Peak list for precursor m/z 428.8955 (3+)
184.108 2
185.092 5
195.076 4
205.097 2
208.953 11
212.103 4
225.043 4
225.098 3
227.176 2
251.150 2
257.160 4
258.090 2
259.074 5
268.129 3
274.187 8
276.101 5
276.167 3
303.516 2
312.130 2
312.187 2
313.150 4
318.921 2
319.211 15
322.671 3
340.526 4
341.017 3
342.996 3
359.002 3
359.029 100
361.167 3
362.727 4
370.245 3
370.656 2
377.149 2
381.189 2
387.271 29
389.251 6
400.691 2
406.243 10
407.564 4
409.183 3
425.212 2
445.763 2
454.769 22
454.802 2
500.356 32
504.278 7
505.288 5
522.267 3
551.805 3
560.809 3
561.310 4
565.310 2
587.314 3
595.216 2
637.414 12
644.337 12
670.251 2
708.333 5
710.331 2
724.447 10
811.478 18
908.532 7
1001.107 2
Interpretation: M[Oxidation]QTPSSHIIVR
Conf.: 0.99
Mods: oxidation on M1 | Mass error: -0.7 ppm | Share of listed intensity explained: 53% | Bond coverage: 8 of 10 | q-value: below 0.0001 | Species: Chlorobaculum tepidum | Measured neutral mass: 1283.665 Da
Peaks accounted for: {"internal-PS": 185.092, "b2-64": 212.103, "internal-SH": 225.098, "internal-II": 227.176, "internal-HI": 251.150, "y2-17": 257.160, "b2-18": 258.090, "b2-17": 259.074, "y2": 274.187, "b2": 276.101, "y8^3+": 303.516, "internal-SSH": 312.130, "b3-64": 313.150, "y5^2+": 319.211, "y6^2+": 362.727, "y3-17": 370.245, "b3": 377.149, "y3": 387.271, "y7^2+": 406.243, "precursor-64^3+": 407.564, "internal-PSSH": 409.183, "internal-SSHI": 425.212, "y8-18^2+": 445.763, "y8^2+": 454.769, "y4": 500.356, "y9^2+": 505.288, "internal-PSSHI": 522.267, "y10-17^2+": 560.809, "y10-17^2+ iso1": 561.310, "y5": 637.414, "y6": 724.447, "y7": 811.478, "y8": 908.532}

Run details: This one is from Chlorobaculum tepidum TLS. The sample: material: whole cell lysate; time: 20 hours post incubation. The sample was digested using trypsin. Fragmentation used: HCD.